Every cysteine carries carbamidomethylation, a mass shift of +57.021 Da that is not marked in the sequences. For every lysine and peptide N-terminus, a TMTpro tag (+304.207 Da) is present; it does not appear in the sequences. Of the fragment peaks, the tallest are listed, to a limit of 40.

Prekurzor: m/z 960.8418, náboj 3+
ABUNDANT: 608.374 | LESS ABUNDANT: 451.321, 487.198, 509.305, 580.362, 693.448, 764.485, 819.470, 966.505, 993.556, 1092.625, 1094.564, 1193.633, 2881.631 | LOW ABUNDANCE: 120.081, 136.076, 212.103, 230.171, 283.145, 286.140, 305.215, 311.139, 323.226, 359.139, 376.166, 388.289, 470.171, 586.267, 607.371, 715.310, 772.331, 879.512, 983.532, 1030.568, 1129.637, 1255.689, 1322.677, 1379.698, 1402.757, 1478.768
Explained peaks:
ion	m/z
b3	608.37
y1	451.32
b8	1193.63
y2	580.36
b6	966.51
y6	993.56
b7	1094.56
y3	693.45
PNM[+15.9949]Q internal	487.20
b2	509.31
b5	819.47
y4	764.49
y7	1092.63
y9	1402.76
y8	1255.69
y5	879.51
b10	1379.70
PNM[+15.9949] internal	359.14
b9	1322.68
imm. F	120.08
PNM[+15.9949]QVE internal	715.31
b11	1478.77
imm. Y	136.08
PNM[+15.9949]QV internal	586.27
b7-CH4SO	1030.57
intact tag	305.22
VEG internal	286.14
FY-CO internal	283.15
PN internal	212.10
FY internal	311.14
b8-CH4SO	1129.64
Assignment: GFVPNM[+15.9949]QVEGVFYVNDALEK - very strong
Chemical formula: C119[13C]14H204N26[15N]4O38S; Calculated mass: 2879.5025 Da; Share of listed intensity explained: 87%; Bond coverage: 17 of 19; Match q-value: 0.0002; Source protein: RNA-splicing ligase RtcB homolog (Rtcb, Q6AYT3); Protein positions: 25-44; Taxon: Rattus norvegicus; Precursor neutral mass: 2879.504 Da; Stretches of unproven order: G1-F2, P4-N5

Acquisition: The origin of the sample is Rattus norvegicus. Sample conditions: material: hippocampus; time: young adult (8 weeks old at start); tmt mix: ethanol gavage and water gavage rats; fraction: 2. The protease used was trypsin. Recorded on Q Exactive HF.